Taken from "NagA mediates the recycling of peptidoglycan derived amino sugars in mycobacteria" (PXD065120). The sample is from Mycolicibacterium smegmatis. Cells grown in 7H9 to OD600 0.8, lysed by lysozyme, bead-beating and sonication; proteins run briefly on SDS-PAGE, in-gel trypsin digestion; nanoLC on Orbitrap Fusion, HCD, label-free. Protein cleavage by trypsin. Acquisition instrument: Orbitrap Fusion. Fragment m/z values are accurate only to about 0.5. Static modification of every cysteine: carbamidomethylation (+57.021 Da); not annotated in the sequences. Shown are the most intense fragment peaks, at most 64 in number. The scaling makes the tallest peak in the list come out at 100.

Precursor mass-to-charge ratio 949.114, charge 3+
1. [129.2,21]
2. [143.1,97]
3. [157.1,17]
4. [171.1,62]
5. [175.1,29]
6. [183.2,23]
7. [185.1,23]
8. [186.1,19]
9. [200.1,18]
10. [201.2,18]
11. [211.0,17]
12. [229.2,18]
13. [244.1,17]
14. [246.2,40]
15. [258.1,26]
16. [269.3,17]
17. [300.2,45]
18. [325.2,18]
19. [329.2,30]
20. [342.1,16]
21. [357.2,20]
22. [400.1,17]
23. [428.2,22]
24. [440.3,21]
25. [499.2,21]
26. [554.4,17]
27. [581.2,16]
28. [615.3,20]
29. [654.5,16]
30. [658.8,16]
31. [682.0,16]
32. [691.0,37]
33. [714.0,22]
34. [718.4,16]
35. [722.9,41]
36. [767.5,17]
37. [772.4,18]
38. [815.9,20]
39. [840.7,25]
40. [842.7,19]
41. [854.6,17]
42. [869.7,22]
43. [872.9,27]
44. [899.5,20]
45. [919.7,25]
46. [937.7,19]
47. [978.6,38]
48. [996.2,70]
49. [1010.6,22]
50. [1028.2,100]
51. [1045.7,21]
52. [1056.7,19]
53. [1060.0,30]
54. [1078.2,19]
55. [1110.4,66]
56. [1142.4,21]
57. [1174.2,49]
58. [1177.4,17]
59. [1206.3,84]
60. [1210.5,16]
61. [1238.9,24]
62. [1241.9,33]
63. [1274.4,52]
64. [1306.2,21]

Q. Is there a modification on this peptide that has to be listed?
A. Yep: oxidation on M10 and oxidation on M23.

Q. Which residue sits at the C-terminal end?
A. Arginine [R].

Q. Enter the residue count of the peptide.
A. The peptide has 25 residues.

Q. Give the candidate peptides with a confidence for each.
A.
1. AVEAGAEVVM(ox)ELADQFWGDRYGM(ox)LR (prob. 99%)

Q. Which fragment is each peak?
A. 143.1 is a2 | 157.1 is y1-18 | 171.1 is b2 | 175.1 is y1 | 300.2 is b3 | 428.2 is b5 | 499.2 is b6 | 658.8 is y10(2+) | 722.9 is y11(2+) | 815.9 is y13(2+) | 872.9 is y14(2+) | 1010.6 is y16(2+) | 1060.0 is y17(2+) | 1174.2 is y19(2+) | 1177.4 is b21(2+) | 1206.3 is b22(2+)

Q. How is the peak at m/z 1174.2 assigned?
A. The peak at m/z 1174.2 is y19(2+): the last 19 residues (EVVMELADQFWGDRYGMLR), charge 2+.